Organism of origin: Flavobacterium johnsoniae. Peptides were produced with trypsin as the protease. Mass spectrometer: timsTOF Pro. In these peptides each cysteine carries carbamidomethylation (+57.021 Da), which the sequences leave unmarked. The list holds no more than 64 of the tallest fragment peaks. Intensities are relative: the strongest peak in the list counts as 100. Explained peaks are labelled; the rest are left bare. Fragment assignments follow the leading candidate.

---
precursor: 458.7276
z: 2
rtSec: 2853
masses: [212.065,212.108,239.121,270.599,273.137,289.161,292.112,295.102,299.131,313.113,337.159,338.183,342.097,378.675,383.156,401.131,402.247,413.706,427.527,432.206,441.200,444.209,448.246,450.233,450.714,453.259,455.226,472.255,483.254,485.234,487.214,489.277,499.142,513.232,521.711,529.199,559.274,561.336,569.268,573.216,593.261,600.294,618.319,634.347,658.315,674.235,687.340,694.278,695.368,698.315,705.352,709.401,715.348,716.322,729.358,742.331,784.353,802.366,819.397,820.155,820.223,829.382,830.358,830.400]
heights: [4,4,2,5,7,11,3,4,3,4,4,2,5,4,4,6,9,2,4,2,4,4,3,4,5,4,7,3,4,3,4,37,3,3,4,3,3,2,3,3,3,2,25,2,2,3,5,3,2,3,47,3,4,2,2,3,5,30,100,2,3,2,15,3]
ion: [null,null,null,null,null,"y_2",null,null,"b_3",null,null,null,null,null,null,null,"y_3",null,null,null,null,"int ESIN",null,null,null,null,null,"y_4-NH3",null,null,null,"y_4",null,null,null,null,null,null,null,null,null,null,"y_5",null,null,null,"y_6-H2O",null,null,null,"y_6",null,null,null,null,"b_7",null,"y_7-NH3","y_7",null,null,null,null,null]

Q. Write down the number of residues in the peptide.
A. Residues: 8.

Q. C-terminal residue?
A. Residue: arginine (R).

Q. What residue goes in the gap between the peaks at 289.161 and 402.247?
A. Delta = 113.086; match: leucine or isoleucine (L/I) (residue mass 113.084).

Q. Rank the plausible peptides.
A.
1. PNSESINR | 0.99

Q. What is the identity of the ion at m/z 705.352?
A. For m/z 705.352, the assignment is y_6: the last 6 residues (SESINR), charge 1+.

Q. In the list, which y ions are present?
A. y2, y3, y4, y5, y6 and y7.